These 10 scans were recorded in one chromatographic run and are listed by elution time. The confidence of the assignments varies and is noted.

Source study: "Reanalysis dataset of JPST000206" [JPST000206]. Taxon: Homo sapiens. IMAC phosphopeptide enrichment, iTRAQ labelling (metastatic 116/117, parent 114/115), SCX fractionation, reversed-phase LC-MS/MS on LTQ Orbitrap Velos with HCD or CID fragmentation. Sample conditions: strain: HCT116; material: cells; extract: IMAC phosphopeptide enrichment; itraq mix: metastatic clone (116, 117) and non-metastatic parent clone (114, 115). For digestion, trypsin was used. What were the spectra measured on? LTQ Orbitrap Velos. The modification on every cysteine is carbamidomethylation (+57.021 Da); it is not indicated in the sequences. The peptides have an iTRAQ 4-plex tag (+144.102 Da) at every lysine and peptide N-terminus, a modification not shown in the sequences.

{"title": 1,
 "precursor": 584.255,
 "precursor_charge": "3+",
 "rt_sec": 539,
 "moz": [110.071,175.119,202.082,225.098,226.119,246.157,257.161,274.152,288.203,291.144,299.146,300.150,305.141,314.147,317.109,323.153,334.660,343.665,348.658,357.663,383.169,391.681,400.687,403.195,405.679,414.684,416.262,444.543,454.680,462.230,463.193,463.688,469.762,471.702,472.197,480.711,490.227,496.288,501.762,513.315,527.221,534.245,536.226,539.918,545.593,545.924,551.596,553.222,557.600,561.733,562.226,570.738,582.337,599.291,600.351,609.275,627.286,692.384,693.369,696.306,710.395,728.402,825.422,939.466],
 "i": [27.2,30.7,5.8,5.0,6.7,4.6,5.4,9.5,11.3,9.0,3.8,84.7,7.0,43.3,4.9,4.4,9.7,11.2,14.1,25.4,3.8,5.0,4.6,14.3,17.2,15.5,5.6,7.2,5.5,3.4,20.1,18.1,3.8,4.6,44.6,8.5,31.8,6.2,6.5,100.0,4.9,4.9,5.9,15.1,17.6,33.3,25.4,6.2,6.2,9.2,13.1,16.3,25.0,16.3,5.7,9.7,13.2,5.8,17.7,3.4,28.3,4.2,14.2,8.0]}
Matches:
  EESHSNDQS[Phospho]PQIR 95%
Theoretical neutral mass: 1749.7441 Da; Share of listed intensity explained: 68%; Backbone bonds with an ion: 12 of 12; Neutral mass: 1749.743 Da
Assigned peaks:
y4	513.315
b7++	472.197
b4++	314.147
b3	490.227
y1	175.119
y6-H3PO4	710.395
imm(H)	110.071
b5++	357.663
precursor-H3PO4+++	551.596
y5-H3PO4	582.337
b7-H2O++	463.193
b7-NH3++	463.688
b6-H2O++	405.679
b9-H3PO4++	570.738
a4	599.291
b6++	414.684
b2	403.195
y7-H3PO4	825.422
b5-H2O++	348.658
b4	627.286
y2	288.203
b4-H2O	609.275
b1	274.152
y8-H3PO4	939.466
b4-H2O++	305.141
internal PQ	226.119
y4-NH3	496.288
b8++	536.226
internal SN	202.082
y3	416.262
y4++	257.161
internal SH	225.098
internal SND	317.109
b8-H2O++	527.221
a1	246.157
b5-H2O	696.306
a3	462.230

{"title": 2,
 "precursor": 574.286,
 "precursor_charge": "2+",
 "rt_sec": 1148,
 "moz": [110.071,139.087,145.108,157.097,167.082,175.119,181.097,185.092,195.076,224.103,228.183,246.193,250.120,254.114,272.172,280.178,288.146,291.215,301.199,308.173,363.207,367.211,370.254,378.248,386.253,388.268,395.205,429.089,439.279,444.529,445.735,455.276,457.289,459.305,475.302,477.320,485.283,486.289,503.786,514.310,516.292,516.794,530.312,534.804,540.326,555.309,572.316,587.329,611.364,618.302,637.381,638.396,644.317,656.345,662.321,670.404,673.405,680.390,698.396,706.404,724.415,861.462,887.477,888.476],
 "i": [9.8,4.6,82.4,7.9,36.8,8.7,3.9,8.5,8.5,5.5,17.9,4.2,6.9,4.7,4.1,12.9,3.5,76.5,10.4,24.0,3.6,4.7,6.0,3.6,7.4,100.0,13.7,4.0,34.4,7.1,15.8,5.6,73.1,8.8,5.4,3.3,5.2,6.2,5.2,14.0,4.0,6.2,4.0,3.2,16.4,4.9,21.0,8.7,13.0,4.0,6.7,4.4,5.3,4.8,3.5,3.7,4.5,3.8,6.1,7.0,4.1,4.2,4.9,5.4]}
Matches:
  YSPTS[Phospho]PK 55%
  YSPT[Phospho]SPK 25%
  YS[Phospho]PTSPK 15%
Neutral mass: 1146.557 Da
Assigned peaks for the leading candidate:
y2	388.268
intact tag	145.108
y1	291.215
y3-H3PO4	457.289
b1	308.173
b2	395.205
a1	280.178
y2-H2O	370.254
a2	367.211
b5-H3PO4	662.321

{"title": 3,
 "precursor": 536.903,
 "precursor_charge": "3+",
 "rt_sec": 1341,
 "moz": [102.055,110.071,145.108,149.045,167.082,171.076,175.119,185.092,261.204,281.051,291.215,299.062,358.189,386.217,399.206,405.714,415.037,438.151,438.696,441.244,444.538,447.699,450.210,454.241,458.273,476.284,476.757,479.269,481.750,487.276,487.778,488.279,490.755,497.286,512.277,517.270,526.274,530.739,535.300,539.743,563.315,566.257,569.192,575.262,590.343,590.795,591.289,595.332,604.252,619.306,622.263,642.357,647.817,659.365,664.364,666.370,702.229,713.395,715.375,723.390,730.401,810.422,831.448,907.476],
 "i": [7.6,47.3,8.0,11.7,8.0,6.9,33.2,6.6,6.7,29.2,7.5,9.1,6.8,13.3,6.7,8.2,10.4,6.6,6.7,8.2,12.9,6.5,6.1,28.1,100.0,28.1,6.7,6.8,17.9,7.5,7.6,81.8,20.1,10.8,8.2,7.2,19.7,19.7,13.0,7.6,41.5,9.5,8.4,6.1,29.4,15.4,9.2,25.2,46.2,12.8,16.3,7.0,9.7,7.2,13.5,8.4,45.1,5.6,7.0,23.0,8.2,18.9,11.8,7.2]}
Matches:
  S[Phospho]GSMDPSGAHPSVR 90%
  SGS[Phospho]MDPSGAHPSVR 10%
Theoretical neutral mass: 1607.6885 Da; Share of listed intensity explained: 40%; Backbone bonds with an ion: 7 of 13; Neutral mass: 1607.687 Da
Assigned peaks for the leading candidate:
y4	458.273
imm(H)	110.071
b5-H3PO4	604.252
b5	702.229
y1	175.119
y9++	454.241
y5	595.332
y7	723.390
y8	810.422
y6	666.370
b4-H2O	569.192
y4-NH3	441.244
y8++	405.714
intact tag	145.108
y9	907.476
b3-H2O	438.151
internal PSGAH	450.210

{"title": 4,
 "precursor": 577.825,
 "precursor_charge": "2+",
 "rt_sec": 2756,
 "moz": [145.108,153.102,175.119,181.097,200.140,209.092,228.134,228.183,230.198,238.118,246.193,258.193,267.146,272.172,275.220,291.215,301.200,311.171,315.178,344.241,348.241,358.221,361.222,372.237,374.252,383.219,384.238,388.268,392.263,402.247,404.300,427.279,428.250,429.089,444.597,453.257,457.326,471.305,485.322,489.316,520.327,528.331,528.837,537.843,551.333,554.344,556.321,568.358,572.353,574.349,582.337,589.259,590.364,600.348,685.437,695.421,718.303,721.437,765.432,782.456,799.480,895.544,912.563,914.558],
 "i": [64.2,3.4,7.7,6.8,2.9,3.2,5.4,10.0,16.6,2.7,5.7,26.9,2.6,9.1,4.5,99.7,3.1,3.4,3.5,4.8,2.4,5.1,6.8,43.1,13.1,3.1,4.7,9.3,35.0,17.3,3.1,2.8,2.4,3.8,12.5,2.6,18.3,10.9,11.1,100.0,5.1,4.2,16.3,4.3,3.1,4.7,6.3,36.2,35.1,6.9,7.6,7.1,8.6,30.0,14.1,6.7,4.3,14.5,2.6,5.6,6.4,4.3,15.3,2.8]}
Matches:
  LNIT[Phospho]PTK 99%
Theoretical neutral mass: 1153.6352 Da; Share of listed intensity explained: 66%; Backbone bonds with an ion: 6 of 6; Neutral mass: 1153.635 Da
Assigned peaks:
y3	489.316
y1	291.215
intact tag	145.108
b2	372.237
b4-H3PO4	568.358
y4-H3PO4	572.353
y2	392.263
b1	258.193
a3	457.326
a1	230.198
precursor-H3PO4++	528.837
y5-H3PO4	685.437
y2-H2O	374.252
b3	485.322
y3-H2O	471.305
y6-H3PO4	799.480
internal NI	228.134
a2	344.241
internal NI-CO	200.140

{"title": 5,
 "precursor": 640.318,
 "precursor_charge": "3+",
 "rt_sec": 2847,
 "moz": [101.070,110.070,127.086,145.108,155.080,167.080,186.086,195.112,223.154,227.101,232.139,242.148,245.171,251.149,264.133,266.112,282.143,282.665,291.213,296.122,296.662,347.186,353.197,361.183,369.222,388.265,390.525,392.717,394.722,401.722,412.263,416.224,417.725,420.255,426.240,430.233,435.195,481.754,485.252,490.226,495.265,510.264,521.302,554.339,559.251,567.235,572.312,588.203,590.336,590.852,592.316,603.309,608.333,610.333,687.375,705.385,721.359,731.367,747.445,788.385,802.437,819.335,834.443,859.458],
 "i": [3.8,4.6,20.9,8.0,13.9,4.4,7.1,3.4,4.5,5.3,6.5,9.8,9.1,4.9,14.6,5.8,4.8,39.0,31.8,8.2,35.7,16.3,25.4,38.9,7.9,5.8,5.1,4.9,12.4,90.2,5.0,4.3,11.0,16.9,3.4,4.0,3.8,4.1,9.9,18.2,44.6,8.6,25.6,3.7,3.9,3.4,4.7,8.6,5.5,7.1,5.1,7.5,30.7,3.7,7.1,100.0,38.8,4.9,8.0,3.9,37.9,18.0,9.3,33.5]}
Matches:
  SPPS[Phospho]PELQGPPSTEK 99%
Theoretical neutral mass: 1917.9329 Da; Share of listed intensity explained: 67%; Backbone bonds with an ion: 10 of 14; Neutral mass: 1917.932 Da
Assigned peaks:
y5	705.385
y6++	401.722
b4-H3PO4	495.265
b6-H3PO4	721.359
y6	802.437
y7	859.458
y1	291.213
y4	608.333
y3	521.302
y5++	353.197
internal GP-CO	127.086
b6	819.335
y2	420.255
internal PPS-H2O	264.133
internal GP	155.080
y8-H2O++	485.252
internal LQ	242.148
b7-H3PO4	834.443
internal PPS[Phospho]PE	588.203
intact tag	145.108
internal QG	186.086
y5-H2O	687.375
b1	232.139
internal PE	227.101
b5-H3PO4	592.316
y6-H2O++	392.717
internal PPS	282.143
y7++	430.233
imm(Q)	101.070
b3	426.240
internal PP	195.112

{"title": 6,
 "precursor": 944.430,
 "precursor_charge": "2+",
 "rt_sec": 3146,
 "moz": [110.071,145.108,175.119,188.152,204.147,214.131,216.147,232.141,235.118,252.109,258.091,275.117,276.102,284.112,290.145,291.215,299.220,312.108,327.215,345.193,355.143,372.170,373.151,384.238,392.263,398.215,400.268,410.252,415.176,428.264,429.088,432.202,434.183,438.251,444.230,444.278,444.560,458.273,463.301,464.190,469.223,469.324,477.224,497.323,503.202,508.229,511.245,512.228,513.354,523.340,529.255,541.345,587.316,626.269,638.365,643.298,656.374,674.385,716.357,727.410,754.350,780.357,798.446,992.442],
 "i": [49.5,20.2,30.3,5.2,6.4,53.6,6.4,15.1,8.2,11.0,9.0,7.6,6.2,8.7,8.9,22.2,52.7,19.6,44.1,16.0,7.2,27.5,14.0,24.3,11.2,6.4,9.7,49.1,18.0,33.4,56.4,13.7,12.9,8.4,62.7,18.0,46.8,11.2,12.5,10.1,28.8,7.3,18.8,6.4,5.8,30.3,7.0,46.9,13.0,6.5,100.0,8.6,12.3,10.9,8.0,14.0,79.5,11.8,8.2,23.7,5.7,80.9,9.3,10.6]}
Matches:
  S[Phospho]LTLDAAPDHNPPCR 98%
Theoretical neutral mass: 1886.8468 Da; Share of listed intensity explained: 50%; Backbone bonds with an ion: 8 of 14; Neutral mass: 1886.845 Da
Assigned peaks:
y4	529.255
y6	780.357
b5-H3PO4	656.374
imm(H)	110.071
y4-NH3	512.228
b2-H3PO4	327.215
b3-H3PO4	428.264
y1	175.119
b3-H2O	508.229
b6-H3PO4	727.410
intact tag	145.108
b1	312.108
y3-NH3	415.176
y5	643.298
y3	432.202
internal HN	252.109
y5-NH3	626.269
y8	992.442
internal PDHN	464.190
b7-H3PO4	798.446
internal PC	258.091
a1	284.112
b4-H3PO4	541.345
internal PPC	355.143
y4-H2O	511.245
b5	754.350

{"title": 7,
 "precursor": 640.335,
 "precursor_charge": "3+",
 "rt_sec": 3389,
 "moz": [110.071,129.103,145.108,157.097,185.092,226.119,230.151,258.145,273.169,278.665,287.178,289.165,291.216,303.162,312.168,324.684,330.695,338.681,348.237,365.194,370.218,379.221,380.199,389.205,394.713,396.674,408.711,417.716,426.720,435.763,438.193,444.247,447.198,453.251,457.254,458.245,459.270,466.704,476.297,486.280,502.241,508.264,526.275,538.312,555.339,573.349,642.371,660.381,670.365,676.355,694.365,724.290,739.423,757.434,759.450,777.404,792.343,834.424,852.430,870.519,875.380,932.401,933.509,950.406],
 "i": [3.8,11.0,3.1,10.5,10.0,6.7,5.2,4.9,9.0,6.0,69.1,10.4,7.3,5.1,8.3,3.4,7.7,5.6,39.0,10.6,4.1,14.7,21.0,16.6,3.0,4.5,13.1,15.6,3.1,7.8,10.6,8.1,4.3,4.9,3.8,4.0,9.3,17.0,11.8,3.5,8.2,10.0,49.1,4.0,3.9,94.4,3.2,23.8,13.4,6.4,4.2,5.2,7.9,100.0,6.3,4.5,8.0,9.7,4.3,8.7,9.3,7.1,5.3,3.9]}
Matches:
  GAPSS[Phospho]PATGVLPSPQGK 95%
Theoretical neutral mass: 1917.9805 Da; Share of listed intensity explained: 69%; Backbone bonds with an ion: 12 of 16; Neutral mass: 1917.983 Da
Assigned peaks:
y6	757.434
y4	573.349
y4++	287.178
b5-H3PO4	526.275
y2	348.237
y5	660.381
y6++	379.221
y3	476.297
internal GV-CO	129.103
internal GV	157.097
internal PS	185.092
b8-H2O	875.380
y3-NH3	459.270
b2	273.169
y7	870.519
b7	792.343
y6-H2O	739.423
y7++	435.763
y5++	330.695
y1	291.216
b9-H2O	932.401
internal PQ	226.119
y4-NH3++	278.665
internal TGV	258.145
b9-H3PO4	852.430
b7-H3PO4	694.365
b3	370.218
b9	950.406
y4-H2O	555.339
b4	457.254
y5-H2O	642.371
intact tag	145.108

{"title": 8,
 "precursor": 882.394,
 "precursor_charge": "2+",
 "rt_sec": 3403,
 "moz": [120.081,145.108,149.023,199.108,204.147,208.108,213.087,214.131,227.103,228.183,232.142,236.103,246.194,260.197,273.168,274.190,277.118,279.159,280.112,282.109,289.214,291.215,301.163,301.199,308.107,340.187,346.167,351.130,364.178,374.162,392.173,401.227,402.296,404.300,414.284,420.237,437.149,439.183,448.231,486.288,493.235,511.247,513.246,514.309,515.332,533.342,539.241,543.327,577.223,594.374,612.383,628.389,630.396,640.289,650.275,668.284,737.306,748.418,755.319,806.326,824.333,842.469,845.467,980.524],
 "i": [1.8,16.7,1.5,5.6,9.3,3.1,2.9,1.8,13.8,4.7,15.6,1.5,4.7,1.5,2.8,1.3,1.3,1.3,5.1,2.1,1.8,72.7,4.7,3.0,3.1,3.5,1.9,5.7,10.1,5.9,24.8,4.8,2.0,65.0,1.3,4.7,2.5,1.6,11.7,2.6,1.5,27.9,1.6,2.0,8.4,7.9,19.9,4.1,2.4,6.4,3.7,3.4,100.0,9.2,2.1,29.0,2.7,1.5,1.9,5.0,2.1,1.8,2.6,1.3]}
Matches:
  SCFESS[Phospho]PDPELK 95%
Theoretical neutral mass: 1762.7729 Da; Share of listed intensity explained: 83%; Backbone bonds with an ion: 10 of 11; Neutral mass: 1762.773 Da
Assigned peaks:
y4	630.396
y1	291.215
y2	404.300
b4	668.284
a3	511.247
b2	392.173
b3	539.241
intact tag	145.108
b1	232.142
internal PE	227.103
a2	364.178
a1	204.147
a4	640.289
y3-H2O	515.332
y3	533.342
b2-H2O	374.162
internal PE-CO	199.108
internal CF-CO	280.112
y4-H2O	612.383
internal PEL	340.187
internal CF	308.107
internal PD	213.087
b5-H2O	737.306
internal CFE	437.149
b6-H3PO4	824.333
b4-H2O	650.275
b5	755.319
y6	842.469
imm(F)	120.081
internal PDPE	439.183
internal FE	277.118
y1-NH3	274.190

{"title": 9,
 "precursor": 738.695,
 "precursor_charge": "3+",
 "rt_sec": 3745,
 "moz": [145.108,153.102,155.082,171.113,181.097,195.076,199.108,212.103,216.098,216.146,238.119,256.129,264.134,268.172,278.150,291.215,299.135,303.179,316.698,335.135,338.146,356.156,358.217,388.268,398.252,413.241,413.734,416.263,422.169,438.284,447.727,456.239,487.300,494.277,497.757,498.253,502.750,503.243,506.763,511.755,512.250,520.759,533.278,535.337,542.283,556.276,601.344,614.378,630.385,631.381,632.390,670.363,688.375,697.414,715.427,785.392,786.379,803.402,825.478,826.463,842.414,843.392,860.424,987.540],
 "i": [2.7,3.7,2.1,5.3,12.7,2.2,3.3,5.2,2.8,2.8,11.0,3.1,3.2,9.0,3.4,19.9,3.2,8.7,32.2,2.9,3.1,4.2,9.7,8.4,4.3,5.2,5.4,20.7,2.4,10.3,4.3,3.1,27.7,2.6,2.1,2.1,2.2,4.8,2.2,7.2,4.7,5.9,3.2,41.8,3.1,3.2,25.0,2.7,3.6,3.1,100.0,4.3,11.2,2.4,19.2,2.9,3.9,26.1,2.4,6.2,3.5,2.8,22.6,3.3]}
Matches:
  ASIANSDGPTAGSQT[Phospho]PPFK 85%
  ASIANSDGPT[Phospho]AGSQTPPFK 5%
Theoretical neutral mass: 2213.0609 Da; Share of listed intensity explained: 81%; Backbone bonds with an ion: 12 of 18; Neutral mass: 2213.063 Da
Assigned peaks for the leading candidate:
y4	632.390
y3	535.337
y4++	316.698
b4	487.300
b7	803.402
b5	601.344
b8	860.424
b3	416.263
y1	291.215
y5-H3PO4	715.427
internal PT-H2O	181.097
b6	688.375
internal GPT-H2O	238.119
y2	438.284
y5-H3PO4++	358.217
y3++	268.172
b2	303.179
a3	388.268
internal PT-CO	171.113
b3-H2O	398.252
b6-H2O	670.363
b7-NH3	786.379
b8-H2O	842.414
y8-H3PO4	987.540
internal PT	199.108
internal GPT	256.129
b7-H2O	785.392
b8-NH3	843.392
b1	216.146
internal SQ	216.098
y4-H2O	614.378
intact tag	145.108
y8-H3PO4++	494.277
internal GP	155.082

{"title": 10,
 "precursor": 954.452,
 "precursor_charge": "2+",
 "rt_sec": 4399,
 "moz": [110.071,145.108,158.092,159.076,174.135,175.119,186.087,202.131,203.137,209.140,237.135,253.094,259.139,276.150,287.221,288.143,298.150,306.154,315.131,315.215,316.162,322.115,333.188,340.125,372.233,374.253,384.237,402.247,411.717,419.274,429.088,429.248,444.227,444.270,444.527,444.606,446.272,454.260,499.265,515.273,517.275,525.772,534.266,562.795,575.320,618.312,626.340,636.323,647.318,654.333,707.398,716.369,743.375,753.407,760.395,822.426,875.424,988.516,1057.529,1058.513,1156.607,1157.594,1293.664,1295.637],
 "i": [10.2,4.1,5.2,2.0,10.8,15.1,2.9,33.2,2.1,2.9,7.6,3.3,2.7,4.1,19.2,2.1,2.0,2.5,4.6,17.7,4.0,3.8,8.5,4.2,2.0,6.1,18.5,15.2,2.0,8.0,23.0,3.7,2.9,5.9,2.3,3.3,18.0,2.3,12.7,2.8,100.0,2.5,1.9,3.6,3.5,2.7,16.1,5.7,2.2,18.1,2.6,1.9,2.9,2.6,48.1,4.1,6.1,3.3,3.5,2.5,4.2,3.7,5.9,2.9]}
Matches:
  GLSDHVS[Phospho]LDGQELGTR 99%
Theoretical neutral mass: 1906.8908 Da; Share of listed intensity explained: 84%; Backbone bonds with an ion: 12 of 15; Neutral mass: 1906.889 Da
Assigned peaks:
b4	517.275
y7	760.395
b1	202.131
a2	287.221
b3-H2O	384.237
b5	654.333
y4	446.272
b2	315.215
a5	626.340
b3	402.247
y1	175.119
b4-H2O	499.265
a1	174.135
imm(H)	110.071
y3	333.188
internal HV	237.135
a3	374.253
y8	875.424
y12-H3PO4	1293.664
b5-H2O	636.323
y1-NH3	158.092
internal GQE	315.131
y11-H3PO4	1156.607
internal SDH	340.125
intact tag	145.108
b7-H3PO4	822.426
y3-NH3	316.162
internal SDH-H2O	322.115
y11-H3PO4 isotope	1157.594
y4-NH3	429.248
y10-H3PO4	1057.529
y5	575.320
internal DH	253.094
internal HV-CO	209.140
internal GQ	186.087
y7-NH3	743.375
y2-NH3	259.139
b11-H3PO4++	618.312
b6	753.407
b9-H3PO4++	525.772
b1 isotope	203.137
internal GT	159.076